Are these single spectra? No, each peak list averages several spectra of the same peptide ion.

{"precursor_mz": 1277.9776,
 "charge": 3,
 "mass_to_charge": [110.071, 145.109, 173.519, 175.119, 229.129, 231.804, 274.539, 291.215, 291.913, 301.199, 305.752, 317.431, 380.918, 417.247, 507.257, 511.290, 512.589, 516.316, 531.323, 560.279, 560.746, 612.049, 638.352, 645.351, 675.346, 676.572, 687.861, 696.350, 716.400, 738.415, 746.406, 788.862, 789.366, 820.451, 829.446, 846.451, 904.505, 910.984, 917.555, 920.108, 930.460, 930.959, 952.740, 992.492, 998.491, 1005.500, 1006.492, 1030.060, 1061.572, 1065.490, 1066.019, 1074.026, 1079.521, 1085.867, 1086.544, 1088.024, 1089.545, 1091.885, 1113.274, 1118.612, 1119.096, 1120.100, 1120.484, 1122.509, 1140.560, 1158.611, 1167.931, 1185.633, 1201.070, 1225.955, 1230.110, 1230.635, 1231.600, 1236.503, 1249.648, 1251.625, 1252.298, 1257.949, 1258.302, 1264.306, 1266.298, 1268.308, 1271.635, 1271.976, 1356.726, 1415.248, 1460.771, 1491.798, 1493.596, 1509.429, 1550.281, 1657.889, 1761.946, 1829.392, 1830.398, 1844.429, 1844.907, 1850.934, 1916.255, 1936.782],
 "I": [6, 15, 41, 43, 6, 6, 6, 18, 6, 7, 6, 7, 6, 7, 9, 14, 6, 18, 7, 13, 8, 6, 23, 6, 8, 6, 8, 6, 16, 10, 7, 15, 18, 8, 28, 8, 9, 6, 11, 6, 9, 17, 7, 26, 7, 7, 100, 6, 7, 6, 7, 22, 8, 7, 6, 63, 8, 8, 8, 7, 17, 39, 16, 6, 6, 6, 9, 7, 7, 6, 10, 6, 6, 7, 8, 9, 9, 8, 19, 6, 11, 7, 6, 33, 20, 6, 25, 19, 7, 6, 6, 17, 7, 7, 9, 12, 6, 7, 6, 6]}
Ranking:
1. (itraq4)-GVGSDRC(cam)EDITQNYK(itraq4)YPEGSLQEK(itraq4)EVLER	0.99
Elemental formula: C155[13C]9H263N44[15N]3O56S
Theoretical neutral mass: 3830.9111 Da
Share of listed intensity explained: 44%
Cleavages seen: 14 of 28
Stretches of unproven order: G1-V2, G3-D5, R6-D9, I10-T11, Y14-K15, P17-E18, G19-E23, L27-E28
Labelled peaks:
mz,ion
145.109,tag ion
175.119,y(1)
301.199,b(2)
417.247,y(3)
516.316,y(4)
560.279,b(5)
560.746,b(9)++
645.351,y(5)
788.862,b(13)++
789.366,b(13)++ M+1
820.451,y(13)-H2O++
829.446,y(13)++
910.984,y(14)++
917.555,y(6)
1006.492,b(15)++
1079.521,b(16)-NH3++
1088.024,b(16)++
1120.100,y(16)-NH3++
1120.484,b(9)
1185.633,y(17)++
1201.070,b(18)++
1249.648,y(18)++
1271.976,precursor-H2O+++
1356.726,y(20)++
1550.281,y(23)-NH3++
1657.889,y(13)
1829.392,b(28)++

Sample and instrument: Sample from Plasmodium falciparum. The peptide ions were fragmented by HCD.